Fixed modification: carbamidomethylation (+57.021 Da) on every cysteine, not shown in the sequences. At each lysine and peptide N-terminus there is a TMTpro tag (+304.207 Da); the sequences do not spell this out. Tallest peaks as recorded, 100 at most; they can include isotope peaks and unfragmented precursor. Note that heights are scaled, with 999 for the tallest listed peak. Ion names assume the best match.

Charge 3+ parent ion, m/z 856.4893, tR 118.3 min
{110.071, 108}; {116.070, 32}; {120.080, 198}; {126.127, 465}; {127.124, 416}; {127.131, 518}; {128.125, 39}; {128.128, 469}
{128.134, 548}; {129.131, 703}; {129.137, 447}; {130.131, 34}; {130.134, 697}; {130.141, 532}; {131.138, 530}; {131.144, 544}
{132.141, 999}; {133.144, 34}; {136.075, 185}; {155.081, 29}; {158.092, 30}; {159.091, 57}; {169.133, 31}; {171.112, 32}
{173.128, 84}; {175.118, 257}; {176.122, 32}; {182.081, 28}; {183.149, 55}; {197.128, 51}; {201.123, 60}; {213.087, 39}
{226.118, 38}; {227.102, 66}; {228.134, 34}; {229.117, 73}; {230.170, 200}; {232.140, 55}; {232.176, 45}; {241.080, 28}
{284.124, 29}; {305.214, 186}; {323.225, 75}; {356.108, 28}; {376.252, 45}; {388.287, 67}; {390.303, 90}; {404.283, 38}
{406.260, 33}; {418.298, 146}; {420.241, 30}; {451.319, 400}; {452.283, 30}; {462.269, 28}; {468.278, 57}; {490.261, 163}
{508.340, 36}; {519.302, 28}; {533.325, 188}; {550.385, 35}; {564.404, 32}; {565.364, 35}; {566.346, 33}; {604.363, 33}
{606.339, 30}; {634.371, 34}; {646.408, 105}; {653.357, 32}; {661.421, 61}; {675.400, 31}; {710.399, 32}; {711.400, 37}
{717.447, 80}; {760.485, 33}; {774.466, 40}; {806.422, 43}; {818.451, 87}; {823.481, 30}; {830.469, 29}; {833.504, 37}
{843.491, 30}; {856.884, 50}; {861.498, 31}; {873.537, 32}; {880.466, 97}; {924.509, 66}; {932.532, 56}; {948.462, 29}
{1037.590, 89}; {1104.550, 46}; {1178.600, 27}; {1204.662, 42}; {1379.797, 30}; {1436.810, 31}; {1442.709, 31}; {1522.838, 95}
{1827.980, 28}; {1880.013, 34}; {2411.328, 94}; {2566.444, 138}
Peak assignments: y1 +R at 175.118; y4 +LSD at 490.261; y6 +KD at 1037.590; y6++ at 519.302; y11 at 1522.838; b1 +I at 418.298; b2 +D at 533.325; b3 +L at 646.408; b4 +A at 717.447; b5 +G at 774.466; b6 +S at 861.498; b7 +A at 932.532; y1-NH3 at 158.092; b6-H2O at 843.491; a1 at 390.303; a6 at 833.504; int(LDK) at 661.421; cleaved tag at 305.214; reporter at 126.127; reporter at 127.124; reporter at 127.131; reporter at 128.125; reporter at 128.128; reporter at 128.134; reporter at 129.131; reporter at 129.137; reporter at 130.131; reporter at 130.134; reporter at 130.141; reporter at 131.138; reporter at 131.144; reporter at 132.141; reporter at 133.144; y1 M+1 at 176.122
Likeliest peptide: IDLAGSALSGILDKDLSDR (very high, 99%)
PTMs: only the fixed ones
Monoisotopic mass: 2566.4463 Da
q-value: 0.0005
Source protein: SH3 domain-containing kinase-binding protein 1 (Sh3kbp1, Q8R550)
Position in protein: 483-501
Protein's organism: Mus musculus
Measured neutral mass: 2566.446 Da
Order not shown by the fragments: S9-D13, K14-D15, L16-D18

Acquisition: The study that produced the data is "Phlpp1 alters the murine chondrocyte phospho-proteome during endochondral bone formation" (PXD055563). The sample comes from Mus musculus. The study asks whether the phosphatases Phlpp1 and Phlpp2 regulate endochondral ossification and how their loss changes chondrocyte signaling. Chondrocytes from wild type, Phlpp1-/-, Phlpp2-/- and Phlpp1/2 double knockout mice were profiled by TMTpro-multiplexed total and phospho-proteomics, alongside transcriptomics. Digestion of the proteins employed trypsin. Spectrometer: Orbitrap Fusion Lumos.